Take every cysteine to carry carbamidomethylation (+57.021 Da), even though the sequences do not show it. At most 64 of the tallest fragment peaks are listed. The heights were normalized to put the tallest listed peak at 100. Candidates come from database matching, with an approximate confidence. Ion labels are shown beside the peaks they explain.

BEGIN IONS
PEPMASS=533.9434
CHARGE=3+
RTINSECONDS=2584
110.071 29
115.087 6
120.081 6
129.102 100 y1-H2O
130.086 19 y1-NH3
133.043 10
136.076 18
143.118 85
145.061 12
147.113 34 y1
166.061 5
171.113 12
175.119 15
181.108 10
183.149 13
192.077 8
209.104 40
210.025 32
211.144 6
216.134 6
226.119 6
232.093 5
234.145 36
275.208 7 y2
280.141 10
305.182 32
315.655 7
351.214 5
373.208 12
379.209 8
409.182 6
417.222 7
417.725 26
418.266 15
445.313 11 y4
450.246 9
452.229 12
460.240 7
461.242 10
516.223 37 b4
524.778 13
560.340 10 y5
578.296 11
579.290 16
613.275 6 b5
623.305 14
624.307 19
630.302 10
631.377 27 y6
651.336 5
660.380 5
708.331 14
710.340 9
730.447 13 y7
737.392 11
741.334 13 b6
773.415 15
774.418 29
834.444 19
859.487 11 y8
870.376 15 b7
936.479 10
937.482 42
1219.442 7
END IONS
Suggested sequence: RPM(+15.99)DPQEVADGLKK
Probability: 0.99
Formula: C67H114N20O23S | Calculated monoisotopic mass: 1598.8086 Da | Cleavages seen: 9 of 13 | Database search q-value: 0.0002 | Residues whose order the peaks leave open: R1-D4, G11-L12

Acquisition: Cleavage enzyme: trypsin. Acquired on Orbitrap Exploris 480 with HCD.